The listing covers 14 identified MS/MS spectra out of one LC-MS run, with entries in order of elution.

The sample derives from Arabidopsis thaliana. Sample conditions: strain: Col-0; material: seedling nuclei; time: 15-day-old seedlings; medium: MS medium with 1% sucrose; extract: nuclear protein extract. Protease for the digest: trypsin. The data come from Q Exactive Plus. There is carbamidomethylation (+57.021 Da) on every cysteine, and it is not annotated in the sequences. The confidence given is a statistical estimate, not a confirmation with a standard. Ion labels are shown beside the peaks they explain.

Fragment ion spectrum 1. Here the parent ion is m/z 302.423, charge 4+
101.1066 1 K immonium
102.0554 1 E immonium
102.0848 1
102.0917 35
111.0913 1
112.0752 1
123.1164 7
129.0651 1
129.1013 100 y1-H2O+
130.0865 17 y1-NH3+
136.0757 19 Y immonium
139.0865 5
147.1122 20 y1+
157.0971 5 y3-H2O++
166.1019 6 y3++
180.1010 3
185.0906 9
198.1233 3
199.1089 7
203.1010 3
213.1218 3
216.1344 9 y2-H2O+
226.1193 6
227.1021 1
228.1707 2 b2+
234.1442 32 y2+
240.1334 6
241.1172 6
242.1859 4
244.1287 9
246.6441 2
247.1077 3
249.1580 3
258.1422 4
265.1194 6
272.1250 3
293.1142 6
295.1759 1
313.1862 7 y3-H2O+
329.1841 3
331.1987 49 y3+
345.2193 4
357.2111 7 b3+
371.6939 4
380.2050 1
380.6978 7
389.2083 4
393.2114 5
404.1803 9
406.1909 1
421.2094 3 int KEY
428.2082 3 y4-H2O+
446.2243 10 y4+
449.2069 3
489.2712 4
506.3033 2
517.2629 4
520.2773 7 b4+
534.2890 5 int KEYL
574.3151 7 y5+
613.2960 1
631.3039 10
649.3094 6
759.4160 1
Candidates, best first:
#1 VKEYLKDPSK	99%
Monoisotopic mass: 1205.6656 Da
Bond coverage: 8 of 9
Neutral mass: 1205.663 Da

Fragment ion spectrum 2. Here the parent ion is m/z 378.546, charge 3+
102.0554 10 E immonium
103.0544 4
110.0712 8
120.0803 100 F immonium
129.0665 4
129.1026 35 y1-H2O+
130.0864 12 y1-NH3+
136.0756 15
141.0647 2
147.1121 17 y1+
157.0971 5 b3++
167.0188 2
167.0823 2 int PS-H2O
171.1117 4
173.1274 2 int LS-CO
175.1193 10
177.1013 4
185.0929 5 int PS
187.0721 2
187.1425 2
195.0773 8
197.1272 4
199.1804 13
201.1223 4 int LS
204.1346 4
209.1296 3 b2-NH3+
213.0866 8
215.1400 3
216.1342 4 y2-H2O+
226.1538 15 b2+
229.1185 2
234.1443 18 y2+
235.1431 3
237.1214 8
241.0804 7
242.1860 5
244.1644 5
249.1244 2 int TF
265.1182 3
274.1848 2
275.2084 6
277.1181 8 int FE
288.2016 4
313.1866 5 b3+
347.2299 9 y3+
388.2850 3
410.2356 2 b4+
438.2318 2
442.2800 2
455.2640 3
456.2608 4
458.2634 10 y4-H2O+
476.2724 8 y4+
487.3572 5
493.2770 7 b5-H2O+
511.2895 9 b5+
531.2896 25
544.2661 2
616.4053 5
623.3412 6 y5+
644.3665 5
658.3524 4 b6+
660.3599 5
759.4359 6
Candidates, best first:
#1 KPSPTFELSK	99%
Monoisotopic mass: 1132.6128 Da
Bond coverage: 8 of 9
From protein: NAD(P)H-quinone oxidoreductase subunit H, chloroplastic (ndhH, P56753)
Species: Arabidopsis thaliana
Neutral mass: 1132.616 Da

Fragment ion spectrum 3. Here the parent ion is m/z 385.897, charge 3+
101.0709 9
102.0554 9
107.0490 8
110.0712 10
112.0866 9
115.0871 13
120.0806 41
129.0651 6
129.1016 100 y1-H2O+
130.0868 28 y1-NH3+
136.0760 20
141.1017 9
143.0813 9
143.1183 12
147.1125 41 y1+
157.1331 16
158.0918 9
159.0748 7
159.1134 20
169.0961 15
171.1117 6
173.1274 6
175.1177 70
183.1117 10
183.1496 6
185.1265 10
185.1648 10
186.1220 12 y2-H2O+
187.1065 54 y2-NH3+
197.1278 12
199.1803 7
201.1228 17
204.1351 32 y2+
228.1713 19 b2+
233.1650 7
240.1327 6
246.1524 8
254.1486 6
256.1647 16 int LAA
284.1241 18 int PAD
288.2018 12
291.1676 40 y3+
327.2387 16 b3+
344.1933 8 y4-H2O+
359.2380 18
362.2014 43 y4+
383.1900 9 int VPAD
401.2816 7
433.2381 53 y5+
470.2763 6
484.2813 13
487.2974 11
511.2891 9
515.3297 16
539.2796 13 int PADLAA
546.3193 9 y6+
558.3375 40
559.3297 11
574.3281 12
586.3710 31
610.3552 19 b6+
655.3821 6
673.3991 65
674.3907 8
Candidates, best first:
#1 VKVPADLAASGK	99%
Monoisotopic mass: 1154.6659 Da
Bond coverage: 8 of 11
Neutral mass: 1154.669 Da

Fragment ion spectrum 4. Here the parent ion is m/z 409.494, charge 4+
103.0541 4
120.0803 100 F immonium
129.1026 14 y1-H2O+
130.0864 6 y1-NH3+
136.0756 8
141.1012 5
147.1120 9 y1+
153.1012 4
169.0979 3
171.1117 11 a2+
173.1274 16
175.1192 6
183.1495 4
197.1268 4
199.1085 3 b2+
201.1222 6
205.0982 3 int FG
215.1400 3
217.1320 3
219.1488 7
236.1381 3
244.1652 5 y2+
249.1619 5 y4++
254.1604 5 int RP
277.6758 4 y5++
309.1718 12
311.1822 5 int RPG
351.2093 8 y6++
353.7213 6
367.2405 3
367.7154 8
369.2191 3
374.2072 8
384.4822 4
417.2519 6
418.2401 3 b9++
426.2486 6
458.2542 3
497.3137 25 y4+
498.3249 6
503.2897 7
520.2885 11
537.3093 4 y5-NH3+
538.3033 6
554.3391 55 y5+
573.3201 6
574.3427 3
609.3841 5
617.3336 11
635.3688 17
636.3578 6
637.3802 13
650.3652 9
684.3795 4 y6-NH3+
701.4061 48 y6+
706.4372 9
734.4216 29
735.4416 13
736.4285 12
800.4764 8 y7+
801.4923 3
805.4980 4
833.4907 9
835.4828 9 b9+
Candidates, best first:
#1 TPLRPGGGVVFGPRPK	90%
Monoisotopic mass: 1633.9416 Da
Bond coverage: 7 of 15
Neutral mass: 1633.947 Da

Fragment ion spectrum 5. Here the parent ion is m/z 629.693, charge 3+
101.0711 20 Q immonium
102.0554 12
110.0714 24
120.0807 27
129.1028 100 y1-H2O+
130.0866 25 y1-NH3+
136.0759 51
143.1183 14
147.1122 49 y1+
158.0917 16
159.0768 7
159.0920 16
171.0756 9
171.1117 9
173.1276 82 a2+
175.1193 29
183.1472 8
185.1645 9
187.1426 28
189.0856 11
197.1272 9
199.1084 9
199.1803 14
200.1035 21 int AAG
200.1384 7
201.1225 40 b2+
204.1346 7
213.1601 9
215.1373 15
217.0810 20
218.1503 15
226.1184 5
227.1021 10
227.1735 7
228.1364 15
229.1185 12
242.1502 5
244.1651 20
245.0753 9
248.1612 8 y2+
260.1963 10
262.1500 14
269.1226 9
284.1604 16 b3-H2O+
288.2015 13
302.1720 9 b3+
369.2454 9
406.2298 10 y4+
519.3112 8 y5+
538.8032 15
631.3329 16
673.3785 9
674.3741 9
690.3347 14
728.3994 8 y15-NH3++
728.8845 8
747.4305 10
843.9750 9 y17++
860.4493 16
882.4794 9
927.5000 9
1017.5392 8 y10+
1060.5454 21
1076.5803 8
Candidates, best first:
#1 TVTIQAAGKDQGVVLGTTK	90%
Monoisotopic mass: 1886.0473 Da
Bond coverage: 7 of 18
From protein: Large ribosomal subunit protein eL28y (RPL28C, Q9M0E2)
Species: Arabidopsis thaliana
Neutral mass: 1886.057 Da

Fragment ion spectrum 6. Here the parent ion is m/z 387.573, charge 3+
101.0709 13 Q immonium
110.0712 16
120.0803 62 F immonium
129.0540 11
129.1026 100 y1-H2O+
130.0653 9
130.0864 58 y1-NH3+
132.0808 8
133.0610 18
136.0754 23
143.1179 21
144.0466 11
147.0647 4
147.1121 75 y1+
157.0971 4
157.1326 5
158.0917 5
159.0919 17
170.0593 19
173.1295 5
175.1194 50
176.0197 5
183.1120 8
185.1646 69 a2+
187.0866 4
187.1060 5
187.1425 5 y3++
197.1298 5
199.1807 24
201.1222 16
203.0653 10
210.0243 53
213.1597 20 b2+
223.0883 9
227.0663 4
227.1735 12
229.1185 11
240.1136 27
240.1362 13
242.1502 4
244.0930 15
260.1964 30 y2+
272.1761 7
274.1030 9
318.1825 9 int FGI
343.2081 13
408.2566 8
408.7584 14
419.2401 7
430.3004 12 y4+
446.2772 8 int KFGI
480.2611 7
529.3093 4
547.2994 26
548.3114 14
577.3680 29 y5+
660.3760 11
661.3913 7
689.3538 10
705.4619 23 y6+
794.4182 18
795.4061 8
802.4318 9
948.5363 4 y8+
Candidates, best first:
#1 VLDQKFGIIK	99%
Monoisotopic mass: 1159.6965 Da
Bond coverage: 7 of 9
Neutral mass: 1159.697 Da

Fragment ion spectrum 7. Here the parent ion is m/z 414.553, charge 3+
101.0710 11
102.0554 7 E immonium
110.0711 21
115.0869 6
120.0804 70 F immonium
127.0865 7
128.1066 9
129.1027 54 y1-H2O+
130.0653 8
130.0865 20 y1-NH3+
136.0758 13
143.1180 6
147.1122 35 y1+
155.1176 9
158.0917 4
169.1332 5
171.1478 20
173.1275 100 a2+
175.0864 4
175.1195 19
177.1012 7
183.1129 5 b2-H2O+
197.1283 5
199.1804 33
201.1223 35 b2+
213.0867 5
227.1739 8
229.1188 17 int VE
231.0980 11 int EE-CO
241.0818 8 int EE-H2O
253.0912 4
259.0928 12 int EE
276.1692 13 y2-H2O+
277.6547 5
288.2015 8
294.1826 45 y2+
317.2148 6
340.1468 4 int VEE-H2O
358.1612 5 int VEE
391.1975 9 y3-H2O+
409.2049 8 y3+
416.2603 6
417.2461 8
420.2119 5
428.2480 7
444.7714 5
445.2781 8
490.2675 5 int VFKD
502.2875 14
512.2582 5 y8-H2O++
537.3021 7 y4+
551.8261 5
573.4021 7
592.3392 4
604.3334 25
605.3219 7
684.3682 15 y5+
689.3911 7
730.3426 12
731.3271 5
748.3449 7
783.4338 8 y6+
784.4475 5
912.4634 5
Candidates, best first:
#1 TVEEVFKDFK	99%
Monoisotopic mass: 1240.6340 Da
Bond coverage: 7 of 9
Neutral mass: 1240.637 Da

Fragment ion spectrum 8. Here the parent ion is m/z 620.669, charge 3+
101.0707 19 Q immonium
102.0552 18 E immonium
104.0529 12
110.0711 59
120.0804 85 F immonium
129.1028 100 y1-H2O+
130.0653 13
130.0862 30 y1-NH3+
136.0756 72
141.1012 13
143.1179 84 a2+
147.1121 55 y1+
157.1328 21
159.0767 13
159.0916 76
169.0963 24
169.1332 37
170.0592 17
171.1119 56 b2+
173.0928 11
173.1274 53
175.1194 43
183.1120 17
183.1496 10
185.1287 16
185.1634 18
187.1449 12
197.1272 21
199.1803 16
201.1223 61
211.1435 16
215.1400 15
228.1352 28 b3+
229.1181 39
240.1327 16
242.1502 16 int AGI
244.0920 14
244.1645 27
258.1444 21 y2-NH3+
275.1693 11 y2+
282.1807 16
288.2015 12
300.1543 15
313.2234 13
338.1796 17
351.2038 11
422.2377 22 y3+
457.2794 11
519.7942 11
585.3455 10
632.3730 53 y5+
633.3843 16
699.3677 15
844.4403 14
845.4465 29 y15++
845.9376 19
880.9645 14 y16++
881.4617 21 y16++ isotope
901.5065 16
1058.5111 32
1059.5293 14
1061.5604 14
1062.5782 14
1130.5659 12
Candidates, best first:
#1 VAGITLRGESEDPLFQK	90%
Monoisotopic mass: 1858.9789 Da
Bond coverage: 7 of 16
Neutral mass: 1858.985 Da

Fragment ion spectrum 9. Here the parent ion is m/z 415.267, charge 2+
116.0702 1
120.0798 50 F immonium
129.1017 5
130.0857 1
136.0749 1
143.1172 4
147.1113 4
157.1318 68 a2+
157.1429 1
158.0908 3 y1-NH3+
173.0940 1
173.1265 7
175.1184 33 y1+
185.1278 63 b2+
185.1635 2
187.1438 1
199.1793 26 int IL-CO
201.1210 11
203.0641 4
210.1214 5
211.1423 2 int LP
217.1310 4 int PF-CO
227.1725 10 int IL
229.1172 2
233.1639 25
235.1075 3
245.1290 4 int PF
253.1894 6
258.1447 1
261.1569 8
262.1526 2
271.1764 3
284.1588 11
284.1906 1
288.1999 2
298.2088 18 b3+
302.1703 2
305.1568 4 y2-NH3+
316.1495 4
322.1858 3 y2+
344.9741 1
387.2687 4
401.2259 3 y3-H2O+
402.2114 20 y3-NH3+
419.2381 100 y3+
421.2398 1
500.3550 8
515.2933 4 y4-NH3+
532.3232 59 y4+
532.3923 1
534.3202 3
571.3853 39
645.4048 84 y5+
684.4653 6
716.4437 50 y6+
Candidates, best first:
#1 LAILPFR	99%
Monoisotopic mass: 828.5222 Da
Bond coverage: 6 of 6
Neutral mass: 828.519 Da

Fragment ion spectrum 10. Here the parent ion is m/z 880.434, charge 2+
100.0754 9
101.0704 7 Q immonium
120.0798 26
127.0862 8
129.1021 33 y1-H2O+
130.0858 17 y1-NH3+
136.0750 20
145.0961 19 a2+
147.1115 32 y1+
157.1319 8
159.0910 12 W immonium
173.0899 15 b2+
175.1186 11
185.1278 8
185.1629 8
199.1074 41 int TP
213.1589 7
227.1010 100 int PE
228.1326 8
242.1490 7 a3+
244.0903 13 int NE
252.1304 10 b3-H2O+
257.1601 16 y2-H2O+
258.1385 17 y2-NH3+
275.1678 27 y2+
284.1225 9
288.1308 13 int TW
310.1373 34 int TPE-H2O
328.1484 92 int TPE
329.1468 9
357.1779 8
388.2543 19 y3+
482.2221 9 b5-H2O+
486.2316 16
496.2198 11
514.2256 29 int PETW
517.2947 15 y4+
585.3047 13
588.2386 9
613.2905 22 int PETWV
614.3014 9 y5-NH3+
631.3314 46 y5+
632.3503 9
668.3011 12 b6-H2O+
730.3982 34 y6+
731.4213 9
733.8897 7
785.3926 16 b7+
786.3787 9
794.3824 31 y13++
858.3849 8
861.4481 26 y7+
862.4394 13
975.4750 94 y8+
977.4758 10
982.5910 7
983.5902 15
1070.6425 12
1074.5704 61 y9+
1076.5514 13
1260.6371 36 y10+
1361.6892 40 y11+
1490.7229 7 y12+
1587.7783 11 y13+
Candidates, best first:
#1 ATPETWVNMVNEIQK	99%
Monoisotopic mass: 1758.8611 Da
Bond coverage: 13 of 14
Neutral mass: 1758.853 Da

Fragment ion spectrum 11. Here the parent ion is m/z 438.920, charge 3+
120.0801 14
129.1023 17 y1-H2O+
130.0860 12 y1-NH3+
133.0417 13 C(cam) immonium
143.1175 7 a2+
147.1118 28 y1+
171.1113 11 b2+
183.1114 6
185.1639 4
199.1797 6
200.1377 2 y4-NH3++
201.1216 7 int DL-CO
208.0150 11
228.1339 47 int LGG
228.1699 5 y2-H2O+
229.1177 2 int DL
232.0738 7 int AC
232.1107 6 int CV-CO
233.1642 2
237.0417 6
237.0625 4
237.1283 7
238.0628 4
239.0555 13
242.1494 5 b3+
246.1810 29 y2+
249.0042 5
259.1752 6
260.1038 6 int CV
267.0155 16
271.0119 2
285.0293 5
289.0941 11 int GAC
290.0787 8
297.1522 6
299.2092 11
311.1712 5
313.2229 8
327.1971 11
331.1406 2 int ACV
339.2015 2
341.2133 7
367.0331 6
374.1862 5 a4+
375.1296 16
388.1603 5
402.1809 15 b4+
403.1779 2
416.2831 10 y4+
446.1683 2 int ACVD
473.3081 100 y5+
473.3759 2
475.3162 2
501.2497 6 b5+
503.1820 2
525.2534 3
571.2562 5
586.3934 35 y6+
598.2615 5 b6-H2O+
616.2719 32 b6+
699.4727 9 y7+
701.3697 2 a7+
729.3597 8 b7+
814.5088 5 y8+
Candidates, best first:
#1 LGACVDLLGGLVK	99%
Monoisotopic mass: 1313.7377 Da
Bond coverage: 10 of 12
Neutral mass: 1313.738 Da

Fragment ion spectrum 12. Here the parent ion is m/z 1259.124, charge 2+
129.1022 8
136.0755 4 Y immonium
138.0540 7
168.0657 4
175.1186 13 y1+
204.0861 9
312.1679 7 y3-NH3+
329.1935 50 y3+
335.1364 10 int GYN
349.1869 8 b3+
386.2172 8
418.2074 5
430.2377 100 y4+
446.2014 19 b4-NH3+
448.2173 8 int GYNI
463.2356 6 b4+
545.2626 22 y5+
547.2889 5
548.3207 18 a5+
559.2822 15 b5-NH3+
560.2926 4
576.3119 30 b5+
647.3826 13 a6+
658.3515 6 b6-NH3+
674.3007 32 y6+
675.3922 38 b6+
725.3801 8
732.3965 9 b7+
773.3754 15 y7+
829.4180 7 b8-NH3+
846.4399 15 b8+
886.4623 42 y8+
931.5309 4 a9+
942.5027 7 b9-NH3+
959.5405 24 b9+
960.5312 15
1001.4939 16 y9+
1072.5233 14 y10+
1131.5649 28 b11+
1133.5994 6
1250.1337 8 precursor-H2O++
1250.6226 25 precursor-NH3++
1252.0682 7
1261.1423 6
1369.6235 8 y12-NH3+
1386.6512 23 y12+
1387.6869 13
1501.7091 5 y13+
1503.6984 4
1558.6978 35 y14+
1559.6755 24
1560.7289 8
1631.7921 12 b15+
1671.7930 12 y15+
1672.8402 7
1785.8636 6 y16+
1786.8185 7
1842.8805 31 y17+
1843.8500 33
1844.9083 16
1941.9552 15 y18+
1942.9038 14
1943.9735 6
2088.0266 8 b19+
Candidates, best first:
#1 KGYNIVGNIGDQWADLVEDTPGR	99%
Monoisotopic mass: 2516.2296 Da
Bond coverage: 18 of 22
Neutral mass: 2516.233 Da

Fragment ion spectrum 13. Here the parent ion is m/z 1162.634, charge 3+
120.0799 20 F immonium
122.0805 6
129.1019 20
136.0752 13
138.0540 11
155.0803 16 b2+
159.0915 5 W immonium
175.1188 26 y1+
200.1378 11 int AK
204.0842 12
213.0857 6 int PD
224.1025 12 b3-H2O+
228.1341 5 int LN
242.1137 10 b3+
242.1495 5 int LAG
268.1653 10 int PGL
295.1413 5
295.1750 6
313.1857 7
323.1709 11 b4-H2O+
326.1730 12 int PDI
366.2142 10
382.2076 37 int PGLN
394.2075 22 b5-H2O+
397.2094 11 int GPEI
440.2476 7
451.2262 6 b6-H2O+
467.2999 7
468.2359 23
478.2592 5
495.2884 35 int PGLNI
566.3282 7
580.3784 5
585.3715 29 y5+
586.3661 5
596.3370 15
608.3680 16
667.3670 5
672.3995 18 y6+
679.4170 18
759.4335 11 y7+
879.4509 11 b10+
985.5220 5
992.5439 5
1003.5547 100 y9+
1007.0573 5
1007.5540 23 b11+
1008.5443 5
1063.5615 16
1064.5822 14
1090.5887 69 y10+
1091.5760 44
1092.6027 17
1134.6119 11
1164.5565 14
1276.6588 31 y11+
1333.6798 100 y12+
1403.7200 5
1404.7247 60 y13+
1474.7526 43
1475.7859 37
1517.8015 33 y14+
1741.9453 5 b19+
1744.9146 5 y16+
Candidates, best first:
#1 GPSVAGPEIAKPDIAAPGLNILAGWSPFSSPSLLR	90%
Monoisotopic mass: 3484.8718 Da
Bond coverage: 15 of 34
Neutral mass: 3484.880 Da

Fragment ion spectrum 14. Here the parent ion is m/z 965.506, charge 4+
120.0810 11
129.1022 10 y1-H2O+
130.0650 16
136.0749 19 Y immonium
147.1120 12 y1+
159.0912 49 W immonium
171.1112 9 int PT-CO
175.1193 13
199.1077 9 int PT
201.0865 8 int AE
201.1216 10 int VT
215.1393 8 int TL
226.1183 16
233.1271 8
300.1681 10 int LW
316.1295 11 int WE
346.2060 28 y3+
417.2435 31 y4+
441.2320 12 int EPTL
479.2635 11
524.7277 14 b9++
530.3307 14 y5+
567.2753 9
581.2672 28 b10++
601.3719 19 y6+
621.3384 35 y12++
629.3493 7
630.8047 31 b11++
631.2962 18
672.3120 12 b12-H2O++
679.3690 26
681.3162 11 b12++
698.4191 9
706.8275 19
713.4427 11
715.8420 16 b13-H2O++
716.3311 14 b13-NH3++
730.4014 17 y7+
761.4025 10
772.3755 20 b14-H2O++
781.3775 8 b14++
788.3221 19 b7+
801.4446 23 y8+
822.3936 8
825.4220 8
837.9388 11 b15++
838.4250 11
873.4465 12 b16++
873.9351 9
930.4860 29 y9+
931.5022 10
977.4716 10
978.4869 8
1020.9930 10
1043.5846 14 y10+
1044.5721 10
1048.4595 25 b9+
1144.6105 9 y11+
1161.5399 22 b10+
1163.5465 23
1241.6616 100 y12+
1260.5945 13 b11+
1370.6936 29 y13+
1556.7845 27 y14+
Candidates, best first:
#1 RPASNM[Oxidation]DPYIVTSLLAETTLLWEPTLEAEALAAQK	99%
Monoisotopic mass: 3857.9761 Da
Bond coverage: 21 of 34
Neutral mass: 3857.995 Da